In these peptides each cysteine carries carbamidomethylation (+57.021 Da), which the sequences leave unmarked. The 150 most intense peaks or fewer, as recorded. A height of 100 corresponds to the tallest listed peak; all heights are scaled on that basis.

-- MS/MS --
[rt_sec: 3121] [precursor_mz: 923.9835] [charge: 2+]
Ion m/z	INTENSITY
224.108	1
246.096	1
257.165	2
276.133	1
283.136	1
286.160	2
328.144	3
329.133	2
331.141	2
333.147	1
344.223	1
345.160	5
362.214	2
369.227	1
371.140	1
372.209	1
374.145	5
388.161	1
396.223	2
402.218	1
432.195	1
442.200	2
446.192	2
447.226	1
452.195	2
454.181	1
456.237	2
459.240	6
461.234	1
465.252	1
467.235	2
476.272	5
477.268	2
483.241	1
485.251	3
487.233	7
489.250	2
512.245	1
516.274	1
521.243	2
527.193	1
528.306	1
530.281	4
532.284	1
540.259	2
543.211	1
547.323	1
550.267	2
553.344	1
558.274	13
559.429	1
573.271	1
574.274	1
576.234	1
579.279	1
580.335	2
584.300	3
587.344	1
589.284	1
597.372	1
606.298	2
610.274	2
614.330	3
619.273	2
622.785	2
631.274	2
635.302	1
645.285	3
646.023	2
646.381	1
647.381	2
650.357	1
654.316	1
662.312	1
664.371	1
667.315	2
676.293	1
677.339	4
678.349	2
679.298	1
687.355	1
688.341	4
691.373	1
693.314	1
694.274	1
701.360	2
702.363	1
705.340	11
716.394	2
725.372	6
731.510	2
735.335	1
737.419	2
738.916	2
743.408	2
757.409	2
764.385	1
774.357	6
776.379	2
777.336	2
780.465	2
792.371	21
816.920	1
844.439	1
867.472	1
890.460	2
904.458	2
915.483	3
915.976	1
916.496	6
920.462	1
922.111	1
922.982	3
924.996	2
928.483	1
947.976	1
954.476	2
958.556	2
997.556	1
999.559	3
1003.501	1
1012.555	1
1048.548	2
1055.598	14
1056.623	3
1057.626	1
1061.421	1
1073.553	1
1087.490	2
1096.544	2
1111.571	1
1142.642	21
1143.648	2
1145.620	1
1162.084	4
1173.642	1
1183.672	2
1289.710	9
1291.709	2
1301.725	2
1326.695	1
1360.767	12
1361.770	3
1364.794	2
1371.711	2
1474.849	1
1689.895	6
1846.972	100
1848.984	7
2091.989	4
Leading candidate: GVGCIAFSPLAQGLLTDK (fairly confident)
Theoretical neutral mass: 1845.9659 Da | Precursor mass error: -7.3 ppm | Backbone bonds with an ion: 9 of 17 | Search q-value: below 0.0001 | Order taken from the database: G1-C4, L10-A11, G13-L14, L15-K18
Interpreted peaks: 331.141 int. GCI, 345.160 int. CIA, 374.145 b4, 459.240 y4-17, 476.272 y4, 487.233 b5, 528.306 y10^2+, 540.259 b6-18, 558.274 b6, 646.381 y6, 677.339 a7, 705.340 b7, 737.419 y14^2+, 757.409 y7-17, 774.357 b8-18, 792.371 b8, 915.483 parent-17^2+, 958.556 y9, 1073.553 b11, 1142.642 y11, 1143.648 y11 13C, 1289.710 y12, 1371.711 b14, 1846.972 parent

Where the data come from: Species: Flavobacterium johnsoniae. The proteins had been digested by trypsin. Which instrument? timsTOF Pro.